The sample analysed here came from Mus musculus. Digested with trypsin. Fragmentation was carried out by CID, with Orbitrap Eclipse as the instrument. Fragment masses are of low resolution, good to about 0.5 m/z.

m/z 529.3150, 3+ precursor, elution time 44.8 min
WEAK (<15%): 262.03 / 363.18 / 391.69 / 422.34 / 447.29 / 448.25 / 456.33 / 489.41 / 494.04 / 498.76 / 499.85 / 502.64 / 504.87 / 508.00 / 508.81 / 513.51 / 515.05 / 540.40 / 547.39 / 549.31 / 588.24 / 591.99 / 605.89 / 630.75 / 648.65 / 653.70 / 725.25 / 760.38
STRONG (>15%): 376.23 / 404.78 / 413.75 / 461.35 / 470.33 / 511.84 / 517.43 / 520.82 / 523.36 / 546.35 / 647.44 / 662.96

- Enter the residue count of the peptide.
  Its length is 10 residues.

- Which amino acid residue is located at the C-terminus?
  Lysine, symbol K.

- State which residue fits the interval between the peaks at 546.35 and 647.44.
  Gap: 101.09 | Match: threonine (T) | Residue mass: 101.05

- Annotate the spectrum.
  363.18: b4++; 376.23: y1; 413.75: b5++; 461.35: b6-H2O++; 470.33: b6++; 489.41: y2; 511.84: b7-H2O++; 520.82: b7++; 523.36: precursor-H2O+++; 540.40: b8-H2O++; 546.35: y3; 547.39: y3 isotope; 549.31: b8++; 588.24: b3; 605.89: b9++ or y9-H2O++; 647.44: y4; 725.25: b4; 760.38: y5

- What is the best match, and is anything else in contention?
  [TMT6plex]-QTEHTLTGLK[TMT6plex] (prob. 99%)

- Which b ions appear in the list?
  b3, b4, b5, b6, b7 and b8.

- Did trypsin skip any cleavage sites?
  Zero.